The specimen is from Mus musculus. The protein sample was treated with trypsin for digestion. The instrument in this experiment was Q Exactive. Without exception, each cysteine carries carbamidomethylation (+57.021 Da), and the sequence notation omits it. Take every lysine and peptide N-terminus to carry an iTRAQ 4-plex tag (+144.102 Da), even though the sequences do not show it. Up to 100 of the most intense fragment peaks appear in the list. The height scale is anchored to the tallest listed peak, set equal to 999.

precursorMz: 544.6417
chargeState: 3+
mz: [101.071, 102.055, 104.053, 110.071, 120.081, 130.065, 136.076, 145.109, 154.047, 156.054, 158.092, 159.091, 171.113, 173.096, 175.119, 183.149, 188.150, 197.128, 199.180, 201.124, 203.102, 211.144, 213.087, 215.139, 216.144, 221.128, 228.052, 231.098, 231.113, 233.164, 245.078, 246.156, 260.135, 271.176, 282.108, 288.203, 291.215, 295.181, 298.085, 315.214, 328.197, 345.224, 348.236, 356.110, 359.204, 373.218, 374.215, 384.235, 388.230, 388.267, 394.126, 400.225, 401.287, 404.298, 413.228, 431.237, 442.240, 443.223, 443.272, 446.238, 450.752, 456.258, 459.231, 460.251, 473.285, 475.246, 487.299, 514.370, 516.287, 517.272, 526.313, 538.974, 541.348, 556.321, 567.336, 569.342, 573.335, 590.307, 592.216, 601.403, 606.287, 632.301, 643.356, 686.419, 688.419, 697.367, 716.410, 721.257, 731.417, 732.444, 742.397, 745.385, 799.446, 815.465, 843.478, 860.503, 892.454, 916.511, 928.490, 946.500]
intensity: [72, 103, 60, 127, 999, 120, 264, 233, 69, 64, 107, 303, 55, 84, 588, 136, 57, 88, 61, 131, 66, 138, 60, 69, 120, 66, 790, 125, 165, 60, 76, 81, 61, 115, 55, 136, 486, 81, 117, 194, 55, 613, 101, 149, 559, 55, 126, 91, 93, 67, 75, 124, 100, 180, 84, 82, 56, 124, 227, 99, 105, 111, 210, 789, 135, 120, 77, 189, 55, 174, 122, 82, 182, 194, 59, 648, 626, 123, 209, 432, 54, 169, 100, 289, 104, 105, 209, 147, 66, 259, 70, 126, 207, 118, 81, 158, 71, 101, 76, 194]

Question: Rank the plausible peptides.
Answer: VDPLFTELLN[Deamidated]GIR
How sure: high

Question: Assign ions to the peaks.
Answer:
- 102.055: imm(E)
- 120.081: imm(F)
- 145.109: tag ion
- 158.092: y1-17
- 175.119: y1
- 271.176: y2-17
- 288.203: y2
- 328.197: y3-17
- 345.224: y3
- 359.204: b2
- 442.240: y4-18
- 443.223: y4-17
- 456.258: b3
- 460.251: y4
- 541.348: a4
- 569.342: b4
- 573.335: y5
- 686.419: y6
- 688.419: a5
- 716.410: b5
- 799.446: b6-18
- 815.465: y7
- 916.511: y8
- 928.490: b7-18
- 946.500: b7